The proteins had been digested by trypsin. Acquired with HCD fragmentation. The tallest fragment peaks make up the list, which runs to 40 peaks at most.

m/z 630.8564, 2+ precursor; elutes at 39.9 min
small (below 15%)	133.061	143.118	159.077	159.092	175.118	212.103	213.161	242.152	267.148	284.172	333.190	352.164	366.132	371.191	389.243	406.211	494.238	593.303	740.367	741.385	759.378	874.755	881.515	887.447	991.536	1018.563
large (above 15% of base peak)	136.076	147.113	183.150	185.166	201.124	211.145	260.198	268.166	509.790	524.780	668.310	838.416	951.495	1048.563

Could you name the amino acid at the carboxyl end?
That is lysine (K).

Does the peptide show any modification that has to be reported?
The answer is no.

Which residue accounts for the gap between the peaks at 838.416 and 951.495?
The spacing comes out at 113.079. That corresponds to leucine or isoleucine (L/I), residue mass 113.084.

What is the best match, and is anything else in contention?
  VLPIGLFDQMK (very strong)

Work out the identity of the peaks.
147.113 → y1
185.166 → a2
213.161 → b2
268.166 → internal PIG
406.211 → y3
524.780 → y9++
668.310 → y5
838.416 → y7
951.495 → y8
1048.563 → y9

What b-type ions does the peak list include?
b2.